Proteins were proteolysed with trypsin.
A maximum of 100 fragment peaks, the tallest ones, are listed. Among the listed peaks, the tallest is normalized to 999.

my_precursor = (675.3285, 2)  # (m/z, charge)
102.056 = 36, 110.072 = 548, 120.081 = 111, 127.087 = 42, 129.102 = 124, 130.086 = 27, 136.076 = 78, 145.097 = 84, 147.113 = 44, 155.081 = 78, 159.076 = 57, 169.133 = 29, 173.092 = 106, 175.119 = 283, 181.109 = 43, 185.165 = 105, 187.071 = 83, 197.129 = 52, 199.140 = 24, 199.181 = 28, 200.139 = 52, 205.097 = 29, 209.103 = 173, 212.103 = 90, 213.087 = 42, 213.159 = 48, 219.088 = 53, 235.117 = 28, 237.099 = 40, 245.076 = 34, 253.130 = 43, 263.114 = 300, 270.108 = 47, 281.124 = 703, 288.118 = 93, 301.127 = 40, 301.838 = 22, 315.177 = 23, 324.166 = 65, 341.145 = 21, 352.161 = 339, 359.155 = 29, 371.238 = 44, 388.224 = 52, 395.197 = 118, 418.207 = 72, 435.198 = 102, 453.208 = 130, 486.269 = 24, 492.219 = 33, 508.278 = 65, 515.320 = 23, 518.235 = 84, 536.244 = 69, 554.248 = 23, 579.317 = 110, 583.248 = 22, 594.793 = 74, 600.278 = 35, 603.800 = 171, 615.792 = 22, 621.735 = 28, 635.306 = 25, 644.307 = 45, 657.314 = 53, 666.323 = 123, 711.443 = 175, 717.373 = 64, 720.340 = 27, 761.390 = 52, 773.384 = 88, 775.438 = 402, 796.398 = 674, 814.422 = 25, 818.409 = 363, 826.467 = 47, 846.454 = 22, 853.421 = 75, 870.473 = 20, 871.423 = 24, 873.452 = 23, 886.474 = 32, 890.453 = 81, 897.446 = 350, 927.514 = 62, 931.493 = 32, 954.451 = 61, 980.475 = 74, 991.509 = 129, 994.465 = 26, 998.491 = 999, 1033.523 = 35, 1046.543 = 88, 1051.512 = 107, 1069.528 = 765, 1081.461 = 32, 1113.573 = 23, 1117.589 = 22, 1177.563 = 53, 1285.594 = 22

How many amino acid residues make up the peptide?
Number of residues: 11.

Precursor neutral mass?
1348.642 Da = 2 × (m/z − 1.00728).

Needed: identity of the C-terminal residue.
R, arginine.

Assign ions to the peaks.
y1 at 175.119, y4 at 600.278, y6 at 796.398, y8 at 998.491, y9 at 1069.528, y10^2+ at 603.800, b2 at 281.124, b3 at 352.161, b4 at 453.208, b8 at 897.446, y4-NH3 at 583.248, y8-H2O at 980.475, y9-H2O at 1051.512, y10-H2O^2+ at 594.793, b2-H2O at 263.114, b4-H2O at 435.198, b5-H2O at 536.244, a2 at 253.130, a3 at 324.166, prec-H2O^2+ at 666.323, PV-CO internal at 169.133, HA-CO internal at 181.109, PV internal at 197.129, HA internal at 209.103, imm H at 110.072, imm F at 120.081, imm Y at 136.076

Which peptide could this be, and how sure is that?
[Acetyl]-THATTPVFYDR
Confidence in the match: almost certain, 99%
Looks chimeric with: ATGETDPVAIM[Oxidation]TK, charge 2, m/z 675.33; its peaks: y1 at 147.113, b2 at 173.092, b4 at 359.155, y3 at 395.197, y4 at 508.278, y5 at 579.317, y7 at 775.438, y9 at 991.509